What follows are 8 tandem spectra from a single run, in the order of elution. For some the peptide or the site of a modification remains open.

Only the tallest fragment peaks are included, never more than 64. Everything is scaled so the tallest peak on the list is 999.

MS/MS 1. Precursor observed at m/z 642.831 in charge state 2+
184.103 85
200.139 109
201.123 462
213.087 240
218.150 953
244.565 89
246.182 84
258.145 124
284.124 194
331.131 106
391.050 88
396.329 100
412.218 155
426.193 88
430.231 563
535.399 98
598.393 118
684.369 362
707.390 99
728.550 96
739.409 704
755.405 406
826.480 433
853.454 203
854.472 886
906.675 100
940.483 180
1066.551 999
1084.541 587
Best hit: unknown

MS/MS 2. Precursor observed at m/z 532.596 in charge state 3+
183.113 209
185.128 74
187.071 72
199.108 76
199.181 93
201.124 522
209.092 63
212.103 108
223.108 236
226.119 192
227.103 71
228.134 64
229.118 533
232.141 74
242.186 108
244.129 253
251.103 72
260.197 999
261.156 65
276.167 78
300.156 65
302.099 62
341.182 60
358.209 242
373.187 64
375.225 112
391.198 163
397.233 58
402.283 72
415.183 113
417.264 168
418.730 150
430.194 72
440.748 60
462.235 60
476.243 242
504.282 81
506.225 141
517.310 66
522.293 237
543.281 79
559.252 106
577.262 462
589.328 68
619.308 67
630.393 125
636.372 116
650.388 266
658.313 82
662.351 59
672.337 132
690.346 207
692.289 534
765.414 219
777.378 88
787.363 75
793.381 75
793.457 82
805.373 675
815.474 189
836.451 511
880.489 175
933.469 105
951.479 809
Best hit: SGNDITDKM(ox)FLPNK - uncertain, 50%
Identified fragments:
  244.13 y2-NH3+
  358.21 y3+
  261.16 y2+
  341.18 y3-NH3+

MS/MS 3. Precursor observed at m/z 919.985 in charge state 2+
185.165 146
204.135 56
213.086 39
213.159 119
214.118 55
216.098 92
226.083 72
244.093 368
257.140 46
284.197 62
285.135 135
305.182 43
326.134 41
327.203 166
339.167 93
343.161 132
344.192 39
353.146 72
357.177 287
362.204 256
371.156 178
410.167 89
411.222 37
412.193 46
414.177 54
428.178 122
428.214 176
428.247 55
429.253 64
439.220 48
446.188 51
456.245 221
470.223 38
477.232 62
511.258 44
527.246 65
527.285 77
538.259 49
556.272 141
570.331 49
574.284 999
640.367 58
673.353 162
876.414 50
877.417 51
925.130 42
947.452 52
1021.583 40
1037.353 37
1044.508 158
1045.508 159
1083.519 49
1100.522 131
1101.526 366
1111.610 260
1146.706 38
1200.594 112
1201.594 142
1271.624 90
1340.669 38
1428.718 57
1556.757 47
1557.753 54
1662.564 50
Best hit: unassigned
Some peaks fit a peptide that may have been co-isolated: IVNELAVGPASDVPNGTGK [z=2] - y2+ 204.14, b2+ 213.16, y3+ 305.18, b3+ 327.20, y4+ 362.20, b4+ 456.25, b6+ 640.37

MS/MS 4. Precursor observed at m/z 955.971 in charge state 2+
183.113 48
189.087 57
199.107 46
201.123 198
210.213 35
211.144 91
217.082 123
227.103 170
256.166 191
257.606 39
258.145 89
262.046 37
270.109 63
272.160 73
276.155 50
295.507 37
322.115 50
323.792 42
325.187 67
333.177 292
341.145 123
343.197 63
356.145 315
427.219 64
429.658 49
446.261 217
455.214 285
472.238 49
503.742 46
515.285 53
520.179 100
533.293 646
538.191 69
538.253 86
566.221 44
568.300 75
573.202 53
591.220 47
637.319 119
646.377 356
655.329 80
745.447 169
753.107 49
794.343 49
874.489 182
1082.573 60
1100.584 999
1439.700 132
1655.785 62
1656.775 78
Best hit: no reliable match

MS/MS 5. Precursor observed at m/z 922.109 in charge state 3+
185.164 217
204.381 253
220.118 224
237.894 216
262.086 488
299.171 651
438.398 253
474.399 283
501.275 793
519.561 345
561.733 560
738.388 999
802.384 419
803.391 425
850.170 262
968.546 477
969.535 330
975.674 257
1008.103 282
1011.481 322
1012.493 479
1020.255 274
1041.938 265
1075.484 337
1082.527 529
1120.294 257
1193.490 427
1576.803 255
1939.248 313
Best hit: unassigned

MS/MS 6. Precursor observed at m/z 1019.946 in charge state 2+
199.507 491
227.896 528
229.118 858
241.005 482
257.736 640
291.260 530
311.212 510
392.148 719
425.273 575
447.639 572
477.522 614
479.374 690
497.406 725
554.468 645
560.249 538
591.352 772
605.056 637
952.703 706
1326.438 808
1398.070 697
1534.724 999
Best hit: not identified

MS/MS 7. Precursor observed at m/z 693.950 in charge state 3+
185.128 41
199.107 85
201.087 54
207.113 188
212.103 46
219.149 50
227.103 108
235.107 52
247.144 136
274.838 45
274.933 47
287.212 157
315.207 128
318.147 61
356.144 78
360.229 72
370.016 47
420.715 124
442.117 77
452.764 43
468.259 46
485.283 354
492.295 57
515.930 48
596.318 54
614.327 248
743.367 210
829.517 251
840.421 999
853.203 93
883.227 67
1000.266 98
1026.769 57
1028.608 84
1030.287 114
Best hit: not identified

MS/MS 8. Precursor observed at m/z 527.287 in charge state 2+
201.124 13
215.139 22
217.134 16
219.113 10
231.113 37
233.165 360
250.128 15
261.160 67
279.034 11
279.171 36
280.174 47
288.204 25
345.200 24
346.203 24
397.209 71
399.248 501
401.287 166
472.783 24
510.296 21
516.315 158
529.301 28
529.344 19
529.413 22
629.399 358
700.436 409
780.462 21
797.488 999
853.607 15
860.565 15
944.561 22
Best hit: no peptide assigned

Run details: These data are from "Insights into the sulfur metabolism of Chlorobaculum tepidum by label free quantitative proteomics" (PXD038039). Species of origin: Chlorobaculum tepidum TLS. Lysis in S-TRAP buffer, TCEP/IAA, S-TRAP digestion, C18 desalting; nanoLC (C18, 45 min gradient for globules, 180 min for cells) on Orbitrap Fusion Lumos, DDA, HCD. Sample conditions: material: extracellular sulfur globules; time: 40 hours post incubation. The peptides result from digestion with trypsin. Which fragmentation method? HCD.